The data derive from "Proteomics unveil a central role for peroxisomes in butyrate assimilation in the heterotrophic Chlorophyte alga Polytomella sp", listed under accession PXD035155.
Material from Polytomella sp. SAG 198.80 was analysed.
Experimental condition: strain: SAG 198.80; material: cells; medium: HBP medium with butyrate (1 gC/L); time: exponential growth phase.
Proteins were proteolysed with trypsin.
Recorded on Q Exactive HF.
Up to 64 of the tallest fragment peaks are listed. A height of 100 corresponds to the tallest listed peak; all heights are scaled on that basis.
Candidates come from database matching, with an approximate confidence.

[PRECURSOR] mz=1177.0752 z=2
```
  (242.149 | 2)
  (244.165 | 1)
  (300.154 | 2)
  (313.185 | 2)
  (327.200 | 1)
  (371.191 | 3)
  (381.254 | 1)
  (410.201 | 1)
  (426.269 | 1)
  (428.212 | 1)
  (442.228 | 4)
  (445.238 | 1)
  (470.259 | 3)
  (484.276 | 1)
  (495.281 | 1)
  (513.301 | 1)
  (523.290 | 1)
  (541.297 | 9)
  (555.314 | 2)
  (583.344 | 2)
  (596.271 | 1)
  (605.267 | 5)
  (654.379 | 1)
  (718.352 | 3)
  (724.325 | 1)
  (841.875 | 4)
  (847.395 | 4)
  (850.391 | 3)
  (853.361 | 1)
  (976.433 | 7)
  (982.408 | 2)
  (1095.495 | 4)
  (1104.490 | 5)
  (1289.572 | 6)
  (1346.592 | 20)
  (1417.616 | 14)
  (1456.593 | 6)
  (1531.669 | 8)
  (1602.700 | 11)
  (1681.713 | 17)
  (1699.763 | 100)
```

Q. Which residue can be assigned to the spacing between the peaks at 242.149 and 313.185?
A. The gap equals 71.036 and corresponds to alanine (A), which has a residue mass of 71.037.

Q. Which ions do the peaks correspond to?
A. 244.165 y2 +PK, 445.238 y4 +SN, 605.267 y5 +C[+57.0215], 718.352 y6 +L, 847.395 y7 +E, 976.433 y8 +E, 1104.490 y9 +Q, 1289.572 y11 +NA, 1346.592 y12 +G, 1417.616 y13 +A, 1531.669 y14 +N, 1602.700 y15 +A, 1699.763 y16 +P, 850.391 y16²⁺, 242.149 b3 +VAA, 313.185 b4 +A, 426.269 b5 +L, 541.297 b6 +D, 654.379 b7 +L, 428.212 y4-NH3, 841.875 y16-NH3²⁺, 523.290 b6-H2O, 513.301 a6, 300.154 internal ALD, 327.200 internal AAAL, 371.191 internal AALD

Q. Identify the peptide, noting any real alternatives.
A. VAAALDLPANAGNAQEELC[+57.0215]SNPK
Match probability: 99%